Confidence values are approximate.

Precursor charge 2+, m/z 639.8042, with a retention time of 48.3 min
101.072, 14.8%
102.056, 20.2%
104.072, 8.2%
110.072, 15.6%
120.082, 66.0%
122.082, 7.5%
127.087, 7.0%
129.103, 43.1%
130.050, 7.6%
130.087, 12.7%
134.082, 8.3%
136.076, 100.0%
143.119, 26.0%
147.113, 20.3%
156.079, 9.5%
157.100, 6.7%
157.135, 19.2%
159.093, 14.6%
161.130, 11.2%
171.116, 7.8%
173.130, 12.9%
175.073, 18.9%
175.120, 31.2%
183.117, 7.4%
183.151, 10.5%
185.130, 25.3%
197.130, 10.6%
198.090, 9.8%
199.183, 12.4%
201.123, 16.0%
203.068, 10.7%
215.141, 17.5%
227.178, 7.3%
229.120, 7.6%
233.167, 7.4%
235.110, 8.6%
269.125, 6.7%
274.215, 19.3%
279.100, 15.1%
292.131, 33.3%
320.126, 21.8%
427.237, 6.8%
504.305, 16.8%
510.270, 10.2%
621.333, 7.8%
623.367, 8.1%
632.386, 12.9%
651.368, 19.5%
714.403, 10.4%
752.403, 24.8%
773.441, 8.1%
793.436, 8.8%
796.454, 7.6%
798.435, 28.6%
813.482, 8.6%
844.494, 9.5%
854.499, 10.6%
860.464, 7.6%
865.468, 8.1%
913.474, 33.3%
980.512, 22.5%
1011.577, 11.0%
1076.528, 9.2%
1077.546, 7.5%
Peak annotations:
* 136.076 = imm(Y)
* 120.082 = imm(F)
* 129.103 = y1-H2O
* 913.474 = y7
* 798.435 = y6
* 147.113 = y1
* 651.368 = y5
* 175.073 = a2
* 504.305 = y4
* 130.087 = y1-NH3
* 203.068 = b2
* 1076.528 = y8
Candidate: DSYDFFTE(me)IK
Reliability: low, 55%
Competing matches: DSYDFFTEIK(me) (very low, 5%)
The fragments leave the site open.
Measured neutral mass: 1277.594 Da

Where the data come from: Origin (species): Homo sapiens. The sample: material: kidney biopsy, formalin-fixed paraffin-embedded; clinical group: focal segmental glomerulosclerosis (children). Protein cleavage by trypsin. Fragmentation was carried out by HCD, with Q Exactive HF as the instrument.